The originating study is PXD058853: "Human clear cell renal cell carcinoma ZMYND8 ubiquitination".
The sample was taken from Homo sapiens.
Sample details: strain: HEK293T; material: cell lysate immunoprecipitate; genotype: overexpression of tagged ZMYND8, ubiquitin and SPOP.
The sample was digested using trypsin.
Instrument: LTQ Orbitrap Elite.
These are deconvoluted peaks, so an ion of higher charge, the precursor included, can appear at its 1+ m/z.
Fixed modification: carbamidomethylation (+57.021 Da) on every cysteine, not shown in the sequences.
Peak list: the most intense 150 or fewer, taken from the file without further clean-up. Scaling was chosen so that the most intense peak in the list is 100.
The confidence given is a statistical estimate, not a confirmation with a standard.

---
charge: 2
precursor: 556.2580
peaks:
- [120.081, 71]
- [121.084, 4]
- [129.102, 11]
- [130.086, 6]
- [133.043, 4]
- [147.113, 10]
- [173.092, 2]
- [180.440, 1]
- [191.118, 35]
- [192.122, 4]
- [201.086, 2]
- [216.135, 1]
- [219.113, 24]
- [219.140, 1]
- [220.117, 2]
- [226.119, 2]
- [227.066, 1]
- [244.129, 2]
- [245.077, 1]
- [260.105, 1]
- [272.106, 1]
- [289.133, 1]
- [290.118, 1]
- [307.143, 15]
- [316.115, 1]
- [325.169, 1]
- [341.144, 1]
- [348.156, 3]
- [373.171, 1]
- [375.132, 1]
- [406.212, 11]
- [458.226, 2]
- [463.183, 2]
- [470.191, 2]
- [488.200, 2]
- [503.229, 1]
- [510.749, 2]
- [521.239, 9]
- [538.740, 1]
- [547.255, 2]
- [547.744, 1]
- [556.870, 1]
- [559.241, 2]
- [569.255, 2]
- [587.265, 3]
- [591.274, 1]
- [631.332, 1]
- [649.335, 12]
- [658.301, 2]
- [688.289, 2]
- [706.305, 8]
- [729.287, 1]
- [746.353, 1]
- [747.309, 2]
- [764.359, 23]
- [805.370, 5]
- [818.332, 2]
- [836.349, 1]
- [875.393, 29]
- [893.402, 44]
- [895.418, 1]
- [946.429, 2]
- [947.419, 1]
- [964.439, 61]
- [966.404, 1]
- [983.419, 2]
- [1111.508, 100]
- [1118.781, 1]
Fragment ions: 147.113 is y(1) +K; 307.143 is y(2) +C; 406.212 is y(3) +V; 521.239 is y(4) +D; 649.335 is y(5) +K; 325.169 is y(5)++; 764.359 is y(6) +D; 893.402 is y(7) +E; 964.439 is y(8) +A; 219.113 is b(2) +FA; 348.156 is b(3) +E; 463.183 is b(4) +D; 591.274 is b(5) +K; 706.305 is b(6) +D; 805.370 is b(7) +V; 129.102 is y(1)-H2O; 130.086 is y(1)-NH3; 289.133 is y(2)-H2O; 290.118 is y(2)-NH3; 503.229 is y(4)-H2O; 746.353 is y(6)-H2O; 875.393 is y(7)-H2O; 946.429 is y(8)-H2O; 947.419 is y(8)-NH3; 688.289 is b(6)-H2O; 191.118 is a(2); 547.255 is p-H2O++; 547.744 is p-NH3++; 1111.508 is p; 173.092 is int. AE-CO; 201.086 is int. AE; 216.135 is int. DK-CO; 227.066 is int. ED-H2O; 244.129 is int. DK; 245.077 is int. ED; 260.105 is int. VC; 316.115 is int. AED; 373.171 is int. EDK; 375.132 is int. DVC; 458.226 is int. DKDV; 488.200 is int. EDKD; 120.081 is imm. F; 133.043 is imm. C(cam); 121.084 is imm. F isotope; 192.122 is a(2) isotope; 220.117 is b(2) isotope
Interpretation: FAEDKDVCK
Estimated probability: 0.99
Modified residues: only the fixed ones; Share of listed intensity explained: 95%; Bonds covered: 8 of 8; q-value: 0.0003; From protein: Albumin (ALB, P02769); Residues: 332-340; Measured neutral mass: 1110.501 Da; Termini: one end was not made by the enzyme; Residues whose order the peaks leave open: none